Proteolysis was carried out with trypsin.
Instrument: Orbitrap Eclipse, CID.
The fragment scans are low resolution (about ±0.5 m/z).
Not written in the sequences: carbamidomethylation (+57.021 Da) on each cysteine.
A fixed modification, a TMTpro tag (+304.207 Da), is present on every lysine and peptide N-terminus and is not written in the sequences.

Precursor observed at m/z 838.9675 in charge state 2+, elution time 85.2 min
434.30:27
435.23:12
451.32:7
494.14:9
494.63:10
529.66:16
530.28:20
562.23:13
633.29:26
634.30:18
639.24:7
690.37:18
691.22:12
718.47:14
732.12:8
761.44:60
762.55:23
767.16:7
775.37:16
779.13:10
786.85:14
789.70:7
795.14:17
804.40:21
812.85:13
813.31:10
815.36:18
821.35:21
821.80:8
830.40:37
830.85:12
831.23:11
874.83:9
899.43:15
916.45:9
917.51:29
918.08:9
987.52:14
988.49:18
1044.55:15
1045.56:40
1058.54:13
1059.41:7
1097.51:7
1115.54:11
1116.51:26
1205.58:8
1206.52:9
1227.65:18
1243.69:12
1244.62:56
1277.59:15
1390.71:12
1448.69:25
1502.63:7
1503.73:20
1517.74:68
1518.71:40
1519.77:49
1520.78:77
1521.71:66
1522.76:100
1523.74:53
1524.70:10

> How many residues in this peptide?
13 amino acid residues.

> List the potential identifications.
* EQAGPEAAFALLR (0.99)

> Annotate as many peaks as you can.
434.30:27 b1
435.23:12 unassigned
451.32:7 unassigned
494.14:9 unassigned
494.63:10 unassigned
529.66:16 unassigned
530.28:20 unassigned
562.23:13 b2
633.29:26 b3
634.30:18 unassigned
639.24:7 unassigned
690.37:18 b4 or y6
691.22:12 unassigned
718.47:14 unassigned
732.12:8 unassigned
761.44:60 y7
762.55:23 y7 isotope
767.16:7 unassigned
775.37:16 unassigned
779.13:10 unassigned
786.85:14 unassigned
789.70:7 unassigned
795.14:17 unassigned
804.40:21 unassigned
812.85:13 unassigned
813.31:10 unassigned
815.36:18 unassigned
821.35:21 unassigned
821.80:8 unassigned
830.40:37 parent-H2O^2
830.85:12 unassigned
831.23:11 unassigned
874.83:9 unassigned
899.43:15 b6-NH3
916.45:9 b6
917.51:29 unassigned
918.08:9 unassigned
987.52:14 y9 or b7
988.49:18 unassigned
1044.55:15 y10
1045.56:40 unassigned
1058.54:13 b8
1059.41:7 b8 isotope
1097.51:7 y11-H2O
1115.54:11 y11
1116.51:26 unassigned
1205.58:8 b9
1206.52:9 unassigned
1227.65:18 unassigned
1243.69:12 y12
1244.62:56 unassigned
1277.59:15 unassigned
1390.71:12 unassigned
1448.69:25 unassigned
1502.63:7 b12
1503.73:20 unassigned
1517.74:68 unassigned
1518.71:40 unassigned
1519.77:49 unassigned
1520.78:77 unassigned
1521.71:66 unassigned
1522.76:100 unassigned
1523.74:53 unassigned
1524.70:10 unassigned

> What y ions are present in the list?
y7, y10, y11 and y12.